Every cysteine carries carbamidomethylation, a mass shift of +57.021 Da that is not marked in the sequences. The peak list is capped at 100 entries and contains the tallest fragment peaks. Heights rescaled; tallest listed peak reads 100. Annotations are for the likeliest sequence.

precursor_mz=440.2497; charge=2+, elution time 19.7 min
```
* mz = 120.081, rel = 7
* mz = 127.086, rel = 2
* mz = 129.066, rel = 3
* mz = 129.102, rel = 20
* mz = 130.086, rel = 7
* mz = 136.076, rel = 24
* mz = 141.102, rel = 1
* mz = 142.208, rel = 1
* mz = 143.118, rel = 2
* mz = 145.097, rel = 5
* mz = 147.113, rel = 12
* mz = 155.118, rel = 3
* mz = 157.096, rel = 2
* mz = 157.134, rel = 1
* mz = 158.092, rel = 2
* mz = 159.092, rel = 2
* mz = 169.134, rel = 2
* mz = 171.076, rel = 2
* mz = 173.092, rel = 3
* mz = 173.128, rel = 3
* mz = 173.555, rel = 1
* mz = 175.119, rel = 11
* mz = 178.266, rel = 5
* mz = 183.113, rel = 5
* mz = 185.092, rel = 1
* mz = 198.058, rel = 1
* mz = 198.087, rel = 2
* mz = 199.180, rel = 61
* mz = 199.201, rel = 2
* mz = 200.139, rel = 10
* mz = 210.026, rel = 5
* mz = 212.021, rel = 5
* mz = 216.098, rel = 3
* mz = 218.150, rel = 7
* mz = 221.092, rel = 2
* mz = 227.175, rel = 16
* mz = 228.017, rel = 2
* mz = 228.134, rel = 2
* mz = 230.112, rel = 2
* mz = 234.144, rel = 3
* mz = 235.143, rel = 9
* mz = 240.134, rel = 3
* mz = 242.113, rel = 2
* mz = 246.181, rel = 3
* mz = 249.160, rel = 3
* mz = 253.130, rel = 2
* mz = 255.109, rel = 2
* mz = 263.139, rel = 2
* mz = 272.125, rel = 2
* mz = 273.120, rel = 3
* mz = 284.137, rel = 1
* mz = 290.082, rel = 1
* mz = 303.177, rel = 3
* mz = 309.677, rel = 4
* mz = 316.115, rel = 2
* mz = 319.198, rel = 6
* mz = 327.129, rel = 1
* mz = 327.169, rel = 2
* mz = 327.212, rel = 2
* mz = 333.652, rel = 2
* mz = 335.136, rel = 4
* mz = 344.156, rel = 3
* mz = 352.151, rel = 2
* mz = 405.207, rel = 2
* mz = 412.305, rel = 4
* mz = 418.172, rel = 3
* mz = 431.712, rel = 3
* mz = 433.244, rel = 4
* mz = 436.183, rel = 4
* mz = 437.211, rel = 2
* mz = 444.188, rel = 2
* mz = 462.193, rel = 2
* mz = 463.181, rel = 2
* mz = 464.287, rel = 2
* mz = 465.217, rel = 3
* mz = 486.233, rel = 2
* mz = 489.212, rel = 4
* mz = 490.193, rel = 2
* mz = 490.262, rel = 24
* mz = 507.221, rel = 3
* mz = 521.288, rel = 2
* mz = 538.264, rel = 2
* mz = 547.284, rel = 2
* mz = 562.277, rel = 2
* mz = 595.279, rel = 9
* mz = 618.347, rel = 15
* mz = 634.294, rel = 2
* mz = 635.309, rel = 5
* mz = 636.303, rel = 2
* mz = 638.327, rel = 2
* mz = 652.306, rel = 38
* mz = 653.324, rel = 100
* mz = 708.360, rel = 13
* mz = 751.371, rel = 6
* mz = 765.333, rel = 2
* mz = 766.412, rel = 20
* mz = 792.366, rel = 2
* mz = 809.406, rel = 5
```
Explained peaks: 653.324: y6 | 199.180: a2 | 136.076: imm(Y) | 490.262: y5 | 766.412: y7 | 129.102: y1-H2O | 227.175: b2 | 147.113: y1 | 200.139: y2-H2O | 130.086: y1-NH3 | 218.150: y2 | 319.198: y3 | 145.097: int TA-CO | 635.309: y6-H2O | 436.183: int YGNT | 335.136: int YGN | 433.244: y4 | 273.120: int GNT | 216.098: int NT | 173.092: int TA | 344.156: int GNTA | 327.169: y6 2+ | 255.109: int GNT-H2O | 198.087: int NT-H2O | 636.303: y6-NH3 | 221.092: int YG
Possible sequences:
  LLYGNTAK (0.99)
PTMs: none; Formula: C40H66N10O12; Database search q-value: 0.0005; Order taken from the database: none

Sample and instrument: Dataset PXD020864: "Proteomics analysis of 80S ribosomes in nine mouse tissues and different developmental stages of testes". Source organism: Mus musculus. The sample: material: liver; time: adult; extract: 80S ribosome (monosome) proteins. The proteins were cleaved with trypsin. How were the spectra acquired? On Orbitrap Fusion Lumos, using HCD.